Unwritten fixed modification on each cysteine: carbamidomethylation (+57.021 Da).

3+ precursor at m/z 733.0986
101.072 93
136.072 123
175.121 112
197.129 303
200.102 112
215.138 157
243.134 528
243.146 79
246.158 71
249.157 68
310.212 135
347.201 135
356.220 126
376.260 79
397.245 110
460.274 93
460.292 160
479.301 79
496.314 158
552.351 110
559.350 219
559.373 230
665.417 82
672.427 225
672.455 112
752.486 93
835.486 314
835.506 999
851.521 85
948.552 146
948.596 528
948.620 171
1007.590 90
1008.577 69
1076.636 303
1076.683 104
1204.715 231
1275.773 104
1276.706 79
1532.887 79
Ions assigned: [(175.121, "y1"), (246.158, "y2"), (347.201, "y3"), (460.292, "y4"), (559.350, "y5"), (672.427, "y6"), (835.506, "y7"), (948.596, "y8"), (1076.636, "y9"), (1204.715, "y10"), (1532.887, "y14"), (243.134, "b2"), (356.220, "b3"), (665.417, "b6"), (851.521, "b8"), (215.138, "a2"), (197.129, "internal-PV"), (200.102, "internal-AQ"), (310.212, "internal-LPV"), (397.245, "internal-PVLS"), (496.314, "internal-PVLSV"), (101.072, "Imm-Q")]
Peptide: IELPVLSVAAQQIYIVLTAR - 0.99
Modifications: none
Molecular formula: C102H173N25O28
Calculated monoisotopic mass: 2196.2882 Da
Share of listed intensity explained: 70%
Bond coverage: 14 of 19
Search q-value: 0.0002
Precursor neutral mass: 2196.274 Da
Residues whose order the peaks leave open: I1-E2, P4-L6, S7-V8

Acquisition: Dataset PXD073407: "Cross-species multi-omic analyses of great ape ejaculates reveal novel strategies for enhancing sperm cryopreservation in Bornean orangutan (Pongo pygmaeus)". Species listed for the study: Pan troglodytes and Pongo pygmaeus. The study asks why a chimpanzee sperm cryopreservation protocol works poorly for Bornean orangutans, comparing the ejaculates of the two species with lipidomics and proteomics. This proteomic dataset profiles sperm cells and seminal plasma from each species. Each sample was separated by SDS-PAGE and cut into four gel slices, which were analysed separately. Conditions of this sample: material: sperm cells. Protein digestion was performed with trypsin. Spectra were acquired on Orbitrap Fusion.